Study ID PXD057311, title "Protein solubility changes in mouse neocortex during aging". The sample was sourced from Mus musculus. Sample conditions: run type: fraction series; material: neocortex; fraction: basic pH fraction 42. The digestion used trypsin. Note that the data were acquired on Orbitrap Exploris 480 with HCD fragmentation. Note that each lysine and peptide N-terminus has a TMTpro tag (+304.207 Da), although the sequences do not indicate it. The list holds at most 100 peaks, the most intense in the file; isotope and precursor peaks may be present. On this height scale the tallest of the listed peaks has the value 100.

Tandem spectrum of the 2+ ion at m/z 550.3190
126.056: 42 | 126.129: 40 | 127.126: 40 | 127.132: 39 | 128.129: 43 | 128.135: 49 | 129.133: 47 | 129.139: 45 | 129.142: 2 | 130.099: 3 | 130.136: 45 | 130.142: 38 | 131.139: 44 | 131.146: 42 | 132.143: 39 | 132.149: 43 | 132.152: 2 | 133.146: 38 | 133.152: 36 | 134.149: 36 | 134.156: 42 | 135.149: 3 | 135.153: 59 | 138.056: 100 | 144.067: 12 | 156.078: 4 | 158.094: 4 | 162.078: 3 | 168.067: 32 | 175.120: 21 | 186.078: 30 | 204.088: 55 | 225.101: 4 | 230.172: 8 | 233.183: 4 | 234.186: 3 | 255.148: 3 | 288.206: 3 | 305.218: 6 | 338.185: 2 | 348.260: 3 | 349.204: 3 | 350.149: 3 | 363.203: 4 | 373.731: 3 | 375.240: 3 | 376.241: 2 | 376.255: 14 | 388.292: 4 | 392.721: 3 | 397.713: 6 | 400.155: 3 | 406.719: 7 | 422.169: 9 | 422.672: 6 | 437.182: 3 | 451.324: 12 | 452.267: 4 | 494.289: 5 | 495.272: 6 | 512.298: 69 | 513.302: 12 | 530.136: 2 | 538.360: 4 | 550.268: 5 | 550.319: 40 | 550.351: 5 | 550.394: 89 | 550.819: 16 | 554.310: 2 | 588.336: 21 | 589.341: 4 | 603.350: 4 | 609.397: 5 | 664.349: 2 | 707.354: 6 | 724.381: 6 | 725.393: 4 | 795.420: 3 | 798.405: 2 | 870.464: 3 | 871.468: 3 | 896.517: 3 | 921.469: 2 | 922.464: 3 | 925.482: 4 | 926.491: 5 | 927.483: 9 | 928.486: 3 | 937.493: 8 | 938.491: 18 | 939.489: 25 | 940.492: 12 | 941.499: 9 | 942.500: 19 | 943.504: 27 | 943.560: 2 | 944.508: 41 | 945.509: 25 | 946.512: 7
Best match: APDHSLR (prob. 0.99)
PTMs: only the fixed ones
Elemental formula: C41[13C]7H79N13[15N]2O14
Precursor error: +11.6 ppm
Explained intensity: 60%
Organism: Mus musculus
Measured neutral mass: 1098.623 Da
Residues the ladder does not order: P2-D3
Ions assigned:
- y4, 512.298
- reporter, 135.153
- reporter, 128.135
- reporter, 129.133
- reporter, 129.139
- reporter, 130.136
- reporter, 131.139
- reporter, 128.129
- reporter, 132.149
- reporter, 131.146
- reporter, 134.156
- reporter, 127.126
- prec++, 550.319
- reporter, 126.129
- reporter, 127.132
- reporter, 132.143
- reporter, 133.146
- reporter, 130.142
- reporter, 133.152
- reporter, 134.149
- y1, 175.120
- b3, 588.336
- prec++ isotope, 550.819
- b1, 376.255
- y4 isotope, 513.302
- b5++, 406.719
- y6-NH3, 707.354
- y4-NH3, 495.272
- b5-H2O++, 397.713
- y6, 724.381
- whole tag, 305.218
- y4-H2O, 494.289
- internal PDHSL, 550.268
- y1-NH3, 158.094
- b3 isotope, 589.341
- b4++, 363.203
- y2, 288.206
- internal PDH, 350.149
- internal PDHS, 437.182
- reporter, 135.149
- y3, 375.240
- a1, 348.260
- internal HSL, 338.185
- reporter, 132.152
- reporter, 129.142